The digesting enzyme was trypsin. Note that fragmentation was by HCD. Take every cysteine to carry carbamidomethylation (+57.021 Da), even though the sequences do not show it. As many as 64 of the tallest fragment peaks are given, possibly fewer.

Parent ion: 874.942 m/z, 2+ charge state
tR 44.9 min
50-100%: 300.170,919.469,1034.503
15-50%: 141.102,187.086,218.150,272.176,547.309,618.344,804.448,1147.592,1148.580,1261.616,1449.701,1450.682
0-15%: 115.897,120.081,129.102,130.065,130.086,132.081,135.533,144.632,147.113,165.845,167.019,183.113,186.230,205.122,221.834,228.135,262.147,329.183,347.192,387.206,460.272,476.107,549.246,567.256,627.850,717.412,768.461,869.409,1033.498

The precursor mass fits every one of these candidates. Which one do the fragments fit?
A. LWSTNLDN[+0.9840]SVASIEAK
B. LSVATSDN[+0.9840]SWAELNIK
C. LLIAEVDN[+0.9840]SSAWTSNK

A, namely LWSTNLDN[+0.9840]SVASIEAK. Matched b and y ions by option: 15 for A, 2 for B and 1 for C.

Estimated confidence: 99%
Annotated peaks: 147.113 (y1); 218.150 (y2); 347.192 (y3); 460.272 (y4); 547.309 (y5); 618.344 (y6); 717.412 (y7); 804.448 (y8); 919.469 (y9); 1034.503 (y10); 1147.592 (y11); 1261.616 (y12); 1449.701 (y14); 300.170 (b2); 387.206 (b3); 129.102 (y1-H2O); 130.086 (y1-NH3); 329.183 (y3-H2O); 272.176 (a2); 228.135 (int NL)